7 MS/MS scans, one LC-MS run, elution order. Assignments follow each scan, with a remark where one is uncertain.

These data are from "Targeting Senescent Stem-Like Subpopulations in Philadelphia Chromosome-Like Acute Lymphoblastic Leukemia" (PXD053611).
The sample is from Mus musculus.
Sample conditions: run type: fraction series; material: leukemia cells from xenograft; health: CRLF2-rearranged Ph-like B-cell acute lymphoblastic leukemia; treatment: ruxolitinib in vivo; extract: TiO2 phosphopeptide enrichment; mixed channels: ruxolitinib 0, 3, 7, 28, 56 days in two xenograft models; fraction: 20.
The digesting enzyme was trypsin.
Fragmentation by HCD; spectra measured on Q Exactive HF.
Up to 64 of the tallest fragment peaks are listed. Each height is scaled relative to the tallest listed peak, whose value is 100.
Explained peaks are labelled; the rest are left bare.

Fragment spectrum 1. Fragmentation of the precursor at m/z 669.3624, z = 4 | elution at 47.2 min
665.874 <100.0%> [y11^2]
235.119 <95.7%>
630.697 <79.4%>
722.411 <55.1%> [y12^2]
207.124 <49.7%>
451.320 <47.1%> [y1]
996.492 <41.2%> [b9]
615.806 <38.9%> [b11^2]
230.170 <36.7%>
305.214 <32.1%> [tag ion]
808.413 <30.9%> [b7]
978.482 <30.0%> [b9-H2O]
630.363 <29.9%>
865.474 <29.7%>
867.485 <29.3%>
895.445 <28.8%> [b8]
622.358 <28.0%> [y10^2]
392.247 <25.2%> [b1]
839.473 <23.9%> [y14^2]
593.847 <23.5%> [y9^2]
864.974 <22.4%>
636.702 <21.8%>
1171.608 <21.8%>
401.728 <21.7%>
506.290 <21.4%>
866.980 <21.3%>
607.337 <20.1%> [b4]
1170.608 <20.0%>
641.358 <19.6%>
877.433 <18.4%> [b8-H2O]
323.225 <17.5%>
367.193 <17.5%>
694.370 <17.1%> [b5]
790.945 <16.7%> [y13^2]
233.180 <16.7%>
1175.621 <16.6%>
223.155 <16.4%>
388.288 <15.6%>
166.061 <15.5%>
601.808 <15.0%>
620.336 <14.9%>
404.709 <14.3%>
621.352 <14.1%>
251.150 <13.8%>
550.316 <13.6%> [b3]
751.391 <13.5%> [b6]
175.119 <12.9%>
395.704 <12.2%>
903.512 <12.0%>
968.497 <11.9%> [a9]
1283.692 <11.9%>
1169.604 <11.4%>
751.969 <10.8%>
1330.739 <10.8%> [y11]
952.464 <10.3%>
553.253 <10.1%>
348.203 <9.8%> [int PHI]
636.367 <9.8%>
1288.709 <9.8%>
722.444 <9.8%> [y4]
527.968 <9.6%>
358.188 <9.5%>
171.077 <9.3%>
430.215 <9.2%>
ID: [TMTpro]-SGTGSGGSTPHISGPGPGRPSSK[TMTpro] picked at isotope +1
Match probability: 0.99
Source protein: BCL11 transcription factor A (Bcl11a, Q9QYE3); Order taken from the database: G2-T3, P15-R19, P20-S22

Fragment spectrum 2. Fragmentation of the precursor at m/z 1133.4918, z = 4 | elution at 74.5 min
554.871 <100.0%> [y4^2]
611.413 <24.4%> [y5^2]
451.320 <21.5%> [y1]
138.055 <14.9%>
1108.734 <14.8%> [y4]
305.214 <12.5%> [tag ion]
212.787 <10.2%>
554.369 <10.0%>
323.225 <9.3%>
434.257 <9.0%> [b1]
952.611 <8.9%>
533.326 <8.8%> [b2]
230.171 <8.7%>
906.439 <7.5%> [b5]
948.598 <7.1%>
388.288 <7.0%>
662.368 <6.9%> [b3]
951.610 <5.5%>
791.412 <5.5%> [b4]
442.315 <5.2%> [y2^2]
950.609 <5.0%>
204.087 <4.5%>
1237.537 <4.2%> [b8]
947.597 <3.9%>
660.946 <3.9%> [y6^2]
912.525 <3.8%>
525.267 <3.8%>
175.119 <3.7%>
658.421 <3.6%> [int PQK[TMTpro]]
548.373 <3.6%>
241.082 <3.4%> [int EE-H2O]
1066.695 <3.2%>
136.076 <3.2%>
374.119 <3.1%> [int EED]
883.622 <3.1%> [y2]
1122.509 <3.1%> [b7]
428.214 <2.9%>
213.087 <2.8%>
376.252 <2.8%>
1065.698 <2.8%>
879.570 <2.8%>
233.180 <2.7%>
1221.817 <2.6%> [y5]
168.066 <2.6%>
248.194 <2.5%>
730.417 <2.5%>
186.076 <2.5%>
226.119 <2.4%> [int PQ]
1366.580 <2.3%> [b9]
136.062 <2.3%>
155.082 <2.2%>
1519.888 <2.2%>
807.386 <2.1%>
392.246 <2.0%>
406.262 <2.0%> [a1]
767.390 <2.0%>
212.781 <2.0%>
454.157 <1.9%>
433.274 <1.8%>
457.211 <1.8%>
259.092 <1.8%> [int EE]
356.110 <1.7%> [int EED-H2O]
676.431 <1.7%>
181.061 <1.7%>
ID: [TMTpro]-EVEEDSEDEEM[Oxidation]S[Phospho]EDEDDS[Phospho]SGEEEVVIPQK[TMTpro]K[TMTpro] picked at isotope +1
Match probability: 0.30
Competing matches: [TMTpro]-EVEEDSEDEEM[Oxidation]SEDEDDS[Phospho]S[Phospho]GEEEVVIPQK[TMTpro]K[TMTpro] picked at isotope +1 - 0.30; [TMTpro]-EVEEDSEDEEM[Oxidation]S[Phospho]EDEDDSS[Phospho]GEEEVVIPQK[TMTpro]K[TMTpro] picked at isotope +1 - 0.30
Same sequence; the site is what is uncertain.
Source protein: Nucleolin (Ncl, P09405)

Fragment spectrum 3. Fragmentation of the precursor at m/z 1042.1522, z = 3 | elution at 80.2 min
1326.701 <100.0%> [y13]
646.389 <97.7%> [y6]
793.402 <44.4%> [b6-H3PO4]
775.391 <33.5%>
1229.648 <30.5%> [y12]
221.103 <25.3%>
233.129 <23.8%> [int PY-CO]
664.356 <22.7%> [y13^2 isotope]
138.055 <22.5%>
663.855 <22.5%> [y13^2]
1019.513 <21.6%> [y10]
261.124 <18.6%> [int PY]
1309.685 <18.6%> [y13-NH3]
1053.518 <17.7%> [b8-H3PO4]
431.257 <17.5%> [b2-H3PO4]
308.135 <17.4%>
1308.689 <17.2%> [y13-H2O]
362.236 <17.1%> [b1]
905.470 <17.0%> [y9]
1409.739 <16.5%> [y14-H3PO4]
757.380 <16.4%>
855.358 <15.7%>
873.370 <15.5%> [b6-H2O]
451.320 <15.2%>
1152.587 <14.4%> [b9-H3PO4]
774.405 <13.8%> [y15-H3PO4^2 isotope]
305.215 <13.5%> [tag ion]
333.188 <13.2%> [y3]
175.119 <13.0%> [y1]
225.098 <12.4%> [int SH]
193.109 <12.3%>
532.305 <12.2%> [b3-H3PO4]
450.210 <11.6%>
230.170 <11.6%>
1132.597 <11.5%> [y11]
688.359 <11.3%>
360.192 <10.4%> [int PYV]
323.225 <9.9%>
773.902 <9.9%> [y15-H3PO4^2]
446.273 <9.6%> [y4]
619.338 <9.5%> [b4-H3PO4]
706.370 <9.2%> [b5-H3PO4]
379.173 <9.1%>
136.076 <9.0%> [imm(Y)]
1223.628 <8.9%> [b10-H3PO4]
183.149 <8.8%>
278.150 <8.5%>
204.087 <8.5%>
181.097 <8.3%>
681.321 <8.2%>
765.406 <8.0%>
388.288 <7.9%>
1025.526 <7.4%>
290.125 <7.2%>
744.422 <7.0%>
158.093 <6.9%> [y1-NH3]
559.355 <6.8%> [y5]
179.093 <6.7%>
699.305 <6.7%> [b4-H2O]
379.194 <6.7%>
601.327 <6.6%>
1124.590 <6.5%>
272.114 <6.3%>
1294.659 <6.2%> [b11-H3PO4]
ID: [TMTpro]-GS[Phospho]TSSSPYVAASHT[Phospho]PPINGSDSILGTR picked at isotope +1
Match probability: 0.80
Competing matches: [TMTpro]-GST[Phospho]SSSPYVAASHT[Phospho]PPINGSDSILGTR picked at isotope +1 - 0.05; [TMTpro]-GSTS[Phospho]SSPYVAASHT[Phospho]PPINGSDSILGTR picked at isotope +1 - 0.05
Same sequence; the site is what is uncertain.
Source protein: Transcription factor 12 (Tcf12, Q61286)

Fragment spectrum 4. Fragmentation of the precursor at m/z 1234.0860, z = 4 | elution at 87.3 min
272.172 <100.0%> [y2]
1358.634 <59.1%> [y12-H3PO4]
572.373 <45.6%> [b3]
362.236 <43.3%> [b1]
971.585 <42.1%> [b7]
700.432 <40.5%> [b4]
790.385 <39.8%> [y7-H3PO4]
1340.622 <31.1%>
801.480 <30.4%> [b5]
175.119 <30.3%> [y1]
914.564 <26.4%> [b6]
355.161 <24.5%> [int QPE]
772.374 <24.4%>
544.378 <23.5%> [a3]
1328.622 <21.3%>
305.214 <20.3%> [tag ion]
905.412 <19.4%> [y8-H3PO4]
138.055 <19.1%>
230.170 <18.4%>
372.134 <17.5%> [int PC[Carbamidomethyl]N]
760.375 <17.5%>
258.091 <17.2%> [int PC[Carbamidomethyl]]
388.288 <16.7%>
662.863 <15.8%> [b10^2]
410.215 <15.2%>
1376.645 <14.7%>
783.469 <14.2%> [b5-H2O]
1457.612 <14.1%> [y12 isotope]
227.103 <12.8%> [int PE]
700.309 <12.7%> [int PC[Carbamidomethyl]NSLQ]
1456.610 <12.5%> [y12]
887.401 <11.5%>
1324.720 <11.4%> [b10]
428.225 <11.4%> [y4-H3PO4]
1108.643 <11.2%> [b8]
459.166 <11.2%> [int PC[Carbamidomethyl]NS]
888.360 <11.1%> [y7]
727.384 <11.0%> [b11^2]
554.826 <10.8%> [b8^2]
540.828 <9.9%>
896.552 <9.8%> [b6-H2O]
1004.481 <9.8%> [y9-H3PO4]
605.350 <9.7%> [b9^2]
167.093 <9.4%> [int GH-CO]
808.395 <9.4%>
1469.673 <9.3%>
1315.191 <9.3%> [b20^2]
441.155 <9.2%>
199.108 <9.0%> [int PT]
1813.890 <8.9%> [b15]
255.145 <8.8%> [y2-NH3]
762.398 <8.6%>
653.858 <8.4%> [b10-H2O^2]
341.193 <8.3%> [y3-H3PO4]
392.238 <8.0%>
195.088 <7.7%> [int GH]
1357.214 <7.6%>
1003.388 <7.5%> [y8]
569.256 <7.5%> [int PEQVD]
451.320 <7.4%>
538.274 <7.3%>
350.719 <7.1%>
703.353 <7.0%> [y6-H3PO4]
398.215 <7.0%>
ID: [TMTpro]-GPIQTLGHTDESASDK[TMTpro]GPTQM[Oxidation]PC[Carbamidomethyl]NSLQPEQVDSFQSS[Phospho]PR picked at isotope +2
Match probability: 0.95
Source protein: Proliferation marker protein Ki-67 (Mki67, E9PVX6); Order taken from the database: P2-I3, S12-D15, K16-Q20, M21-Q27, P28-V31, S33-S37

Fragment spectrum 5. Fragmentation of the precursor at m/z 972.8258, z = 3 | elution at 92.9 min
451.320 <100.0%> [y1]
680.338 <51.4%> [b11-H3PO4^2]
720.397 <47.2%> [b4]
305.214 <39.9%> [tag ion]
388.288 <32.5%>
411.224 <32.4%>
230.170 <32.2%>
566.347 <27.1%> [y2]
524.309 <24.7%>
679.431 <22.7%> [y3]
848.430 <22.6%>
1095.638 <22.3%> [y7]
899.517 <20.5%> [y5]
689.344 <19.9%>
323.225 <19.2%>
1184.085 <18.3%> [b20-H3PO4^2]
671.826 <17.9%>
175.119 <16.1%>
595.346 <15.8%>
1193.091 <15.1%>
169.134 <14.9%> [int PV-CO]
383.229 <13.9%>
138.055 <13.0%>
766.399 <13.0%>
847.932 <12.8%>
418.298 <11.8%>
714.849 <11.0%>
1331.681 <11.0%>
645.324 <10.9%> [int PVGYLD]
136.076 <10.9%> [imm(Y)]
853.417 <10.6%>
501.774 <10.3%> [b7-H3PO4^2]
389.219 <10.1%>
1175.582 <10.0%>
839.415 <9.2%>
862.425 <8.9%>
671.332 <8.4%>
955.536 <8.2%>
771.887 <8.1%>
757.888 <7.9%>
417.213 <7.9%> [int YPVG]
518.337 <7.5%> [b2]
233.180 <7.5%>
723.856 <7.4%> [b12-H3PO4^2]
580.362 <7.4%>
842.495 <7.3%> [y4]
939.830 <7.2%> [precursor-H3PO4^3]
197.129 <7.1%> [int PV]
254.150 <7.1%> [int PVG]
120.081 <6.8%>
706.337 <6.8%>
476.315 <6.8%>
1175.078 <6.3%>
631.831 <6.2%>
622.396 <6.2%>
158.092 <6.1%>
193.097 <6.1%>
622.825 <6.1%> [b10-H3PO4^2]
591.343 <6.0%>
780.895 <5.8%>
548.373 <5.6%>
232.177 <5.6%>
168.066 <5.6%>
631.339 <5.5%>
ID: [TMTpro]-GRSDRGS[Phospho]GQGDSLYPVGYLDK[TMTpro] picked at isotope +1
Match probability: 0.90
Competing matches: [TMTpro]-GRSDRGSGQGDS[Phospho]LYPVGYLDK[TMTpro] picked at isotope +1 - 0.10
Same sequence; the site is what is uncertain.
Source protein: ER membrane protein complex subunit 4 (Emc4, Q9CZX9); Order taken from the database: G1-R2, S3-D4, R5-Y14, P15-V16

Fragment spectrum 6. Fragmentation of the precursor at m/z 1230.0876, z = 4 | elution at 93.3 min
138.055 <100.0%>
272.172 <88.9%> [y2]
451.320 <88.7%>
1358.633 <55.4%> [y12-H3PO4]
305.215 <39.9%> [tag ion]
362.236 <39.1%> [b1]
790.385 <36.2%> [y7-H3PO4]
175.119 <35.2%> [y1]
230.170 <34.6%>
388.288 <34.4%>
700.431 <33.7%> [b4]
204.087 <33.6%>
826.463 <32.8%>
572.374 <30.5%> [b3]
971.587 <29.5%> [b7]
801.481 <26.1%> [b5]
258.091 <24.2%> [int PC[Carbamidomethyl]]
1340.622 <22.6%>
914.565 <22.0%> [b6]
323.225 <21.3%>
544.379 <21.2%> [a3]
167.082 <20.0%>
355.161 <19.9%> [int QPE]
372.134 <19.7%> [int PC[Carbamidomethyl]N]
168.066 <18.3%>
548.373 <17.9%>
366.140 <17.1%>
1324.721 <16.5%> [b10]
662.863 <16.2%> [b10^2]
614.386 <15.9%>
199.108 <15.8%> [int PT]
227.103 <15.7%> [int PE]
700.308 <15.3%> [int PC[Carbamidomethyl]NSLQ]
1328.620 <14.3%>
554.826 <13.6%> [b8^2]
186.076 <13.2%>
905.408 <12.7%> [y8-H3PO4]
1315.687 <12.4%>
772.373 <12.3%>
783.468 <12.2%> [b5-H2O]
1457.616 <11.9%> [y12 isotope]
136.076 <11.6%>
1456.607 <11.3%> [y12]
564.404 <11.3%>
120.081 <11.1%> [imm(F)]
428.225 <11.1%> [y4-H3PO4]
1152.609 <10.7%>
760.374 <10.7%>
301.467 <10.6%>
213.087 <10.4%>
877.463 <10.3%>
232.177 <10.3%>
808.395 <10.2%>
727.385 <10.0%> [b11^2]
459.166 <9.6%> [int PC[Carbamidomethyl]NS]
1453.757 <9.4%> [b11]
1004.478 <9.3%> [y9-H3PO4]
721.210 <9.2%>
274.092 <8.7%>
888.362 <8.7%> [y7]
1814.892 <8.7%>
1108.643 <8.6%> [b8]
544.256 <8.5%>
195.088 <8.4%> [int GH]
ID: [TMTpro]-GPIQTLGHTDESASDK[TMTpro]GPTQMPC[Carbamidomethyl]NSLQPEQVDSFQSS[Phospho]PR picked at isotope +2
Match probability: 0.75
Competing matches: [TMTpro]-GPIQTLGHTDESASDK[TMTpro]GPTQMPC[Carbamidomethyl]NSLQPEQVDSFQS[Phospho]SPR picked at isotope +2 - 0.15
Same sequence; the site is what is uncertain.
Source protein: Proliferation marker protein Ki-67 (Mki67, E9PVX6)

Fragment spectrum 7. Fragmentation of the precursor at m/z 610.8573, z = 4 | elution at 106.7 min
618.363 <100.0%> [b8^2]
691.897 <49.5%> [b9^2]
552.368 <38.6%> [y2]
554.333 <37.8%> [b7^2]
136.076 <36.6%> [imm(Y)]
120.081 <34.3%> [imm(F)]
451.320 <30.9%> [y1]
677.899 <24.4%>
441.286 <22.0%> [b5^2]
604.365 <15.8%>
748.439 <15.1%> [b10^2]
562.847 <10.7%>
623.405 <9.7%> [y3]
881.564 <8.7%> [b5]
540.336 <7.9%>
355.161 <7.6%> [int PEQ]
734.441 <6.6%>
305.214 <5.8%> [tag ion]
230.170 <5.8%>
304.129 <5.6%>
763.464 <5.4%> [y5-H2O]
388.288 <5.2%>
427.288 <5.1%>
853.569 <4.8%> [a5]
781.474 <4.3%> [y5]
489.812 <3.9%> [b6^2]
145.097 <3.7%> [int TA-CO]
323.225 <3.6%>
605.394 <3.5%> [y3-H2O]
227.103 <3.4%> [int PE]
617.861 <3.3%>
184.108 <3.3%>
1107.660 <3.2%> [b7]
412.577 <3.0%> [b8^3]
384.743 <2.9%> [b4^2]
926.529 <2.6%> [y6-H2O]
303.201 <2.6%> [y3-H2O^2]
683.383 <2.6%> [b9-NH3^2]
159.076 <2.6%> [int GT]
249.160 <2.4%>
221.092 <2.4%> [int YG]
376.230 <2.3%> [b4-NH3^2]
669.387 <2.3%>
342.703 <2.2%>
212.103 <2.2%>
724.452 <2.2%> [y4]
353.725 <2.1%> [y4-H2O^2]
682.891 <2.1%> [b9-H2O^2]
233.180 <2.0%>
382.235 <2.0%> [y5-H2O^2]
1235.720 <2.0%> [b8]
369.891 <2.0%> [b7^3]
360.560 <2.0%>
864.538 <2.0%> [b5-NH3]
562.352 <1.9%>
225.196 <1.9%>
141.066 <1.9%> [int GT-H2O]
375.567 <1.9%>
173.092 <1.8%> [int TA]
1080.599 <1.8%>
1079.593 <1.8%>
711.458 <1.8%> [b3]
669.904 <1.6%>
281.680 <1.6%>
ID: [TMTpro]-RLHGLPEQFLYGTATK[TMTpro] picked at isotope +1
Match probability: 0.99
Source protein: DNA topoisomerase 2-beta (Top2b, Q64511); Order taken from the database: R1-H3